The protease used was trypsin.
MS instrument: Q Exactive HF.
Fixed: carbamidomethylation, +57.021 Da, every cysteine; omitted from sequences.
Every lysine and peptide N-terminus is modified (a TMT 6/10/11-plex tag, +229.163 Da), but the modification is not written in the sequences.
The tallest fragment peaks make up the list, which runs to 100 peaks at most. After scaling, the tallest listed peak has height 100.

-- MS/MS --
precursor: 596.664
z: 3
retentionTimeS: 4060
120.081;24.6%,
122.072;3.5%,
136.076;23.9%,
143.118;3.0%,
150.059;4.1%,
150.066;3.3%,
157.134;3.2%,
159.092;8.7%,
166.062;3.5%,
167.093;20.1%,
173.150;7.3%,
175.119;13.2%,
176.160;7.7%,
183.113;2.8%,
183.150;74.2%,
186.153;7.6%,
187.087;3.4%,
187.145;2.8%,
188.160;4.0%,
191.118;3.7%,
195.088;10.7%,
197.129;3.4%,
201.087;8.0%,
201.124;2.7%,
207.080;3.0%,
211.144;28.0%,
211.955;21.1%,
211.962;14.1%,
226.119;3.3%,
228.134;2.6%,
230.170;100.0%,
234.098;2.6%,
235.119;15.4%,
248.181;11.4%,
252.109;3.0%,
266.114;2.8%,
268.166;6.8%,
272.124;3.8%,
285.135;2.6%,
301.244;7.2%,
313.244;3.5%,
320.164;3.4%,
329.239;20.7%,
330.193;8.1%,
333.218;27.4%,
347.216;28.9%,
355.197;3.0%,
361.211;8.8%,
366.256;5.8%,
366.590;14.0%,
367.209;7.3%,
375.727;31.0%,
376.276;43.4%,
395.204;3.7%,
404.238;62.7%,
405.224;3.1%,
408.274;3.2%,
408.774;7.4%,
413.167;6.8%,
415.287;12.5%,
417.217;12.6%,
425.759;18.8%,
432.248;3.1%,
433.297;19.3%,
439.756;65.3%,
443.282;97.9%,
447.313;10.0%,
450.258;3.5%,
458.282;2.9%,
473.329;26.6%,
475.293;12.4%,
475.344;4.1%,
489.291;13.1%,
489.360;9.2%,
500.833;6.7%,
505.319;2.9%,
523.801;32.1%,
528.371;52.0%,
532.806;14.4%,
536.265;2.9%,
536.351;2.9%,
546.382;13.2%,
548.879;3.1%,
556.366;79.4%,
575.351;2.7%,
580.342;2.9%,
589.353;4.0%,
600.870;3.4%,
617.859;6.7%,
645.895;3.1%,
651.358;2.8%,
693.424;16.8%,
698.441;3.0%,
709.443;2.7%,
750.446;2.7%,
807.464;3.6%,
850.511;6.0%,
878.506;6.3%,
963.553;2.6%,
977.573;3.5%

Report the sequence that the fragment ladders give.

With m/z 596.664 and charge 3+, the precursor has a neutral mass of 1786.970 Da.

Take water plus a proton (19.018) as the start and read the y series from the C-terminus:
y1 150.059: +131.041 = M
y2 207.080: +57.021 = G
y3 320.164: +113.084 = L/I
y4 417.217: +97.053 = P
Step from the final y ion to the whole peptide (MH+): 1370.76 = a stretch that the mass alone does not identify

The b series goes from the N-terminus, and its starting value is a proton (1.007):
b1 329.239: +328.232 = V with the terminal +229.16
b2 443.282: +114.043 = N
b3 556.366: +113.084 = L/I
b4 693.424: +137.058 = H
b5 750.446: +57.022 = G
b6 807.464: +57.018 = G
b7 878.506: +71.042 = A
b8 977.573: +99.067 = V

Joining the ladders at b 977.573 and y 417.217: 394.19 = a stretch that the mass alone does not identify

Together the steps give VNLHGGAV<394.19>PLGM, with each open stretch written as its mass. Each L may be isoleucine.

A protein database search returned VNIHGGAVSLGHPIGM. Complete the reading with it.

SLGH weighs 394.196, for the gap of 394.19.
Its calculated mass is 1786.972 Da, and the precursor gives 1786.970.

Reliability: 99%
Interpreted peaks:
150.059 → y1
167.093 → internal HG-CO
183.113 → internal SL-H2O
183.150 → internal PI-CO
195.088 → internal HG
201.124 → internal SL
207.080 → y2
211.144 → internal PI
228.134 → internal NI
230.170 → cleaved tag
235.119 → internal HP
252.109 → internal HGG
268.166 → internal PIG
301.244 → a1
320.164 → y3
329.239 → b1
347.216 → b4²⁺
375.727 → b5²⁺
395.204 → internal SLGH
404.238 → b6²⁺
405.224 → internal LGHP
415.287 → a2
417.217 → y4
439.756 → b7²⁺
443.282 → b2
489.291 → b8²⁺
523.801 → b9-H2O²⁺
528.371 → a3
532.806 → b9²⁺
556.366 → b3
580.342 → b10-H2O²⁺
589.353 → b10²⁺
617.859 → b11²⁺
693.424 → b4
750.446 → b5
807.464 → b6
850.511 → a7
878.506 → b7
977.573 → b8